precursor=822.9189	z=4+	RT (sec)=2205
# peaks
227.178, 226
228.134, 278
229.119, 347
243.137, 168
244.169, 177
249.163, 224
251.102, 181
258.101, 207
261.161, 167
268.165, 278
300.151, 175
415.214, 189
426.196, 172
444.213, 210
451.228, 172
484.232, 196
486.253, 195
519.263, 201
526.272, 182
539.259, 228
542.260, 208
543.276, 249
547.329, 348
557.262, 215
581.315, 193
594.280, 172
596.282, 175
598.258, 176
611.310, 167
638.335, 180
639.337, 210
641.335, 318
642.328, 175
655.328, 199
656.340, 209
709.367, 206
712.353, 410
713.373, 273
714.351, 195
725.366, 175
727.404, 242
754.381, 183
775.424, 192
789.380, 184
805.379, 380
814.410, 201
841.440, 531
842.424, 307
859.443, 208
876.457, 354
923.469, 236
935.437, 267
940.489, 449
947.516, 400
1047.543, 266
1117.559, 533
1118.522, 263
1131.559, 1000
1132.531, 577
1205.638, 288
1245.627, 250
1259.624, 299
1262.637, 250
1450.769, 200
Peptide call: VSVEQIANVVLYSSDYYVKPVASE[+14.0157]ETQEK
Conf.: outside chance
Competing matches: VSVEQIANVVLYSSDYYVKPVASEE[+14.0157]TQEK - outside chance; VSVEQIANVVLYSSDYYVKPVASEETQE[+14.0157]K - outside chance
What each peak is for the leading candidate:
b3-H2O	268.165
b4	415.214
b5	543.276
b6-NH3	639.337
b7	727.404
b8	841.440
b9-NH3	923.469
y8	935.437
y10	1131.559
y11	1259.624

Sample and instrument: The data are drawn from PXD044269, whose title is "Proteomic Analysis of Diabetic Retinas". Sample species: Mus musculus. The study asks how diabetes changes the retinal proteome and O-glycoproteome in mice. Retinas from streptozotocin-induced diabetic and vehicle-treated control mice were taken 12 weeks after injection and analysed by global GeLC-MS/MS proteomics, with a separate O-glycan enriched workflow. Digestion: trypsin. Acquired on LTQ Orbitrap Velos with HCD.